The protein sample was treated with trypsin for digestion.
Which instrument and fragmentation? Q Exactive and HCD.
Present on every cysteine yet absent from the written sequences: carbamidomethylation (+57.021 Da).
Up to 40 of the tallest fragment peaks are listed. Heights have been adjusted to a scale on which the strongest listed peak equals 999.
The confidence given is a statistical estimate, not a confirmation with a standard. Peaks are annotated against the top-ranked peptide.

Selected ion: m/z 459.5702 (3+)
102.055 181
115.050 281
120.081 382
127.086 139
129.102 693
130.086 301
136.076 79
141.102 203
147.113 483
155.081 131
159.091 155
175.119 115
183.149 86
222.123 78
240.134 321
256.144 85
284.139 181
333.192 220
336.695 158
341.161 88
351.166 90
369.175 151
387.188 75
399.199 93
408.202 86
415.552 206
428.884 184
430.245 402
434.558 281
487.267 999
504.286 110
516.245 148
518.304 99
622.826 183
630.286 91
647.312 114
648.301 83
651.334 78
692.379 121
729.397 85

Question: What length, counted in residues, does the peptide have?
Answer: 10 residues long.

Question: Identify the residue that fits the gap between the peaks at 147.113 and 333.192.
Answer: The two peaks differ by 186.079; this matches tryptophan (W), residue mass 186.079.

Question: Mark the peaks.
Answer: a1 = 102.055 | imm F = 120.081 | int. GP-CO = 127.086 | y1-H2O = 129.102 | y1-NH3 = 130.086 | y1 = 147.113 | int. GP = 155.081 | imm W = 159.091 | b2-H2O = 240.134 | int. PW-CO = 256.144 | int. PW = 284.139 | y2 = 333.192 | int. GPW = 341.161 | b3-H2O = 369.175 | b3 = 387.188 | y3 = 430.245 | y4 = 487.267 | b4-H2O = 516.245 | b5-H2O = 630.286 | b5 = 648.301 | y5 = 729.397

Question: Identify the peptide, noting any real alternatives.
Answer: EKEFNK[GG]GPWK
Certainty: almost certain, 99%
Also possible: nothing close

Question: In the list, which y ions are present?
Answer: y1, y2, y3, y4 and y5.

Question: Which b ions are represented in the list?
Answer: b3 and b5.